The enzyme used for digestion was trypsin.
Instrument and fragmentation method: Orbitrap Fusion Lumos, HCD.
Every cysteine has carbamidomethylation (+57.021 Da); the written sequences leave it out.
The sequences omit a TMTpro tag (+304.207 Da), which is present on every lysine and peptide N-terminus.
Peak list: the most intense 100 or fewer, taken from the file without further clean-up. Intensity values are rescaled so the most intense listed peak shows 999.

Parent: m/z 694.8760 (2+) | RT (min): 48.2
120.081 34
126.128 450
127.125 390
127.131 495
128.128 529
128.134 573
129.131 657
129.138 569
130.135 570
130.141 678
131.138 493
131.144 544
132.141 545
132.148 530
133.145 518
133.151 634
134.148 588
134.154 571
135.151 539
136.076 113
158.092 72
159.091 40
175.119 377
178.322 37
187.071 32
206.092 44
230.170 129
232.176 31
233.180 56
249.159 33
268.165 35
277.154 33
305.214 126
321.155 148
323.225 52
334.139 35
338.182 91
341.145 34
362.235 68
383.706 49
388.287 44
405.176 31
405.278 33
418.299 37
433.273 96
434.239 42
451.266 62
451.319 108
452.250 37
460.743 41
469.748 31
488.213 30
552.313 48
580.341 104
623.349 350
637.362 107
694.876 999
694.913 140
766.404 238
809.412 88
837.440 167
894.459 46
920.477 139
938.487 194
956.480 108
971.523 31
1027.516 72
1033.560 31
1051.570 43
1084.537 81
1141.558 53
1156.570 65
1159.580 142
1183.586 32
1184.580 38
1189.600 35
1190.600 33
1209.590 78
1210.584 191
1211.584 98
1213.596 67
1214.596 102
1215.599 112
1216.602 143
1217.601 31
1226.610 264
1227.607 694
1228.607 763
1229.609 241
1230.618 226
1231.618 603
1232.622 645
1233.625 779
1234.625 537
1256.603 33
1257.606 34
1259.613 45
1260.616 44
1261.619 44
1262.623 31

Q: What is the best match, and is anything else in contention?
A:
* GAFGEATLYR	firm

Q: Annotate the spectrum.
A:
694.88 → p^2
130.14 → tag reporter
129.13 → tag reporter
133.15 → tag reporter
134.15 → tag reporter
128.13 → tag reporter
134.15 → tag reporter
130.14 → tag reporter
129.14 → tag reporter
132.14 → tag reporter
131.14 → tag reporter
135.15 → tag reporter
132.15 → tag reporter
128.13 → tag reporter
133.15 → tag reporter
127.13 → tag reporter
131.14 → tag reporter
126.13 → tag reporter
127.13 → tag reporter
175.12 → y1
623.35 → y5
766.40 → b5
938.49 → b7
837.44 → b6
321.16 → y2-17
920.48 → b7-18
305.21 → cleaved tag
136.08 → immonium Y
956.48 → y8
637.36 → b4
580.34 → b3
433.27 → b2
338.18 → y2
809.41 → y7
158.09 → y1-17
1027.52 → y9
362.24 → b1
451.27 → y3
552.31 → y4
1051.57 → b8
434.24 → y3-17
334.14 → int FGE
120.08 → immonium F
405.28 → a2
405.18 → int AFGE
1033.56 → b8-18

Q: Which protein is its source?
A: Serine/threonine-protein kinase Nek9 (NEK9, Q8TD19), residues 61 to 70.

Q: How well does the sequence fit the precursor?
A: Using the theoretical m/z of 694.8783, one obtains an error of -3.3 ppm.

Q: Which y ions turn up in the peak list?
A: y1, y2, y3, y4, y5, y7, y8 and y9.

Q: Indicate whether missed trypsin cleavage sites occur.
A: No missed cleavages.